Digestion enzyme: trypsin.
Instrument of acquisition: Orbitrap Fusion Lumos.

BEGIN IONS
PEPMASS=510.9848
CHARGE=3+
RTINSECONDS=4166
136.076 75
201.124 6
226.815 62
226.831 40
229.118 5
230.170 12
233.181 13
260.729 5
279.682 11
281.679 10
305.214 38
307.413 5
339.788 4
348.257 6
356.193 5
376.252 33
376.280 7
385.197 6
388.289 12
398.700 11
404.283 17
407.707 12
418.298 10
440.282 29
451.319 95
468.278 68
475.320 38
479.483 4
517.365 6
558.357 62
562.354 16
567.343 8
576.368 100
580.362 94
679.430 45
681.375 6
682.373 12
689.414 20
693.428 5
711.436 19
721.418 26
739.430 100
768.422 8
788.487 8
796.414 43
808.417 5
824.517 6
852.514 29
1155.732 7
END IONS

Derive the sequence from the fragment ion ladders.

Since the precursor at m/z 510.9848 has charge 3+, its neutral mass is 1529.933 Da.

y series, C-terminal residue first, counted from water plus a proton (19.018):
y1 451.319: +432.301 = K(+304.21)
y2 580.362: +129.043 = E
y3 679.430: +99.068 = V
Whole peptide (MH+) minus the last y ion: 851.51 = unidentified residues

b series (read from the N-terminus; start 1.007, a proton):
b1 376.252: +375.245 = A with the terminal +304.21
b2 475.320: +99.068 = V
b3 576.368: +101.048 = T
b4 739.430: +163.062 = Y
b5 852.514: +113.084 = L/I
Gap from the last b ion to MH+ - H2O: 660.42 = unidentified residues

The peptide comes out as (tmtpro)-AVTYLVEK(tmtpro), calculated mass 1529.931 Da. Caveat: nothing in these steps tells L from I.

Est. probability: 0.99
Annotation:
* 136.076 = immonium Y
* 201.124 = int VT
* 229.118 = int VE
* 281.679 = y2-H2O++
* 305.214 = intact tag
* 348.257 = a1
* 376.252 = b1
* 451.319 = y1
* 475.320 = b2
* 558.357 = b3-H2O
* 562.354 = y2-H2O
* 576.368 = b3
* 580.362 = y2
* 679.430 = y3
* 711.436 = a4
* 721.418 = b4-H2O
* 739.430 = b4
* 824.517 = a5
* 852.514 = b5